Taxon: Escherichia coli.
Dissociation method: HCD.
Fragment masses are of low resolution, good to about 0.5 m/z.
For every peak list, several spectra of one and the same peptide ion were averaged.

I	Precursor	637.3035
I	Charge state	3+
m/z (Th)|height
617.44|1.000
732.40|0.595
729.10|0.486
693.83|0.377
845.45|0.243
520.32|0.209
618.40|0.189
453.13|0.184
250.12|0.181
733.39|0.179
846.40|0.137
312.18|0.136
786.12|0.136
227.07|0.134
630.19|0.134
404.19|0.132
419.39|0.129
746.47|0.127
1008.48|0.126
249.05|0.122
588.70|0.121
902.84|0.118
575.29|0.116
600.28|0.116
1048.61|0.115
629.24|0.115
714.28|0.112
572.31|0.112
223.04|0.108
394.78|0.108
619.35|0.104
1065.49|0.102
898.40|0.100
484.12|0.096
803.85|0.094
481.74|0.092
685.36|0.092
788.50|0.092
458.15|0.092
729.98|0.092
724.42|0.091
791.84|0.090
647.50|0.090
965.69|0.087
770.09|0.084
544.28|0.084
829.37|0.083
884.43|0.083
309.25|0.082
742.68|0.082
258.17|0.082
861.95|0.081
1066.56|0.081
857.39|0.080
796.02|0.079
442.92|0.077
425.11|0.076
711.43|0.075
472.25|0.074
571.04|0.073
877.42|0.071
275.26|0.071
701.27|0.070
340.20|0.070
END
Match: AVC(+57.02)NELTNYLDPTGSQK, 0.99
Matched intensity: 38%
Backbone bonds with an ion: 8 of 16
Source protein: Type I restriction enzyme EcoKI endonuclease subunit (hsdR, P08956)
Protein positions: 710-726
Organism: Escherichia coli
Residues the ladder does not order: A1-T7, G14-S15, Q16-K17
Peak assignments: 275.26: y2; 419.39: y4; 520.32: y5; 617.44: y6; 309.25: y6(2+); 732.40: y7; 845.45: y8; 1008.48: y9; 788.50: b7; 1065.49: b9; 647.50: b11(2+); 746.47: b13(2+); 258.17: y2-NH3; 442.92: b8-H2O(2+); 618.40: y6 M+1; 846.40: y8 M+1; 1066.56: b9 M+1